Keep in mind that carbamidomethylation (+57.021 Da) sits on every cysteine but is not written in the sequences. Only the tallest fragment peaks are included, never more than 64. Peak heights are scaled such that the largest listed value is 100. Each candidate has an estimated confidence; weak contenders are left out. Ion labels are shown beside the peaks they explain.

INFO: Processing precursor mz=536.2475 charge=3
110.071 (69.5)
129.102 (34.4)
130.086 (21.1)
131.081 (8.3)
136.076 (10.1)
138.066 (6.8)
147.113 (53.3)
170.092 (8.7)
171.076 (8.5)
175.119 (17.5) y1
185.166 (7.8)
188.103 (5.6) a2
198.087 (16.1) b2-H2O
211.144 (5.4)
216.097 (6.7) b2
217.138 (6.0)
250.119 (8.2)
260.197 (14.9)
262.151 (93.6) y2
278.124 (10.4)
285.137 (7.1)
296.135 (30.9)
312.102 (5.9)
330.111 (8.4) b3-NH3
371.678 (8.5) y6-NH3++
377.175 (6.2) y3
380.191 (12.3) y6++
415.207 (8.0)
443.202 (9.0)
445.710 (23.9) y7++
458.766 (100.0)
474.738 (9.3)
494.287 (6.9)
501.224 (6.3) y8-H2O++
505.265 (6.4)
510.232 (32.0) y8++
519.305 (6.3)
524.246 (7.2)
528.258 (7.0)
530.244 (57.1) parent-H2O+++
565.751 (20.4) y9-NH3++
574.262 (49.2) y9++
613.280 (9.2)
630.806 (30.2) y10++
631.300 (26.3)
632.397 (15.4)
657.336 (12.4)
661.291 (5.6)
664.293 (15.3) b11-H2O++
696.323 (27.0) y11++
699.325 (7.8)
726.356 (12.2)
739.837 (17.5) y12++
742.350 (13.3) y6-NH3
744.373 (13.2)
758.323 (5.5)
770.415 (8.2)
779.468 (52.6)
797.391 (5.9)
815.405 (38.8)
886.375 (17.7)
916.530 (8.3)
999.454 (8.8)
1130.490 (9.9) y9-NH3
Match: QSMLQEMPERDSR
Confidence: 99%
Runners-up: nothing close
Theoretical neutral mass: 1605.7239 Da
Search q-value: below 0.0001
From protein: Ubiquinol-cytochrome-c reductase complex assembly factor 3 (Uqcc3, Q8K2T4)
Residues: 36-48
Taxon: Mus musculus

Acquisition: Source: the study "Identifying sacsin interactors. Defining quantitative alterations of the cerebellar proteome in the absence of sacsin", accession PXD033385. Species in the dataset: Homo sapiens and Mus musculus. Recorded for this sample: strain: C57BL/6; material: cerebellum; genotype: wild type; extract: whole tissue lysate (8 M urea); method: Orbitrap Exploris 480. Digestion of the proteins employed trypsin. Tandem mass spectra were obtained by HCD.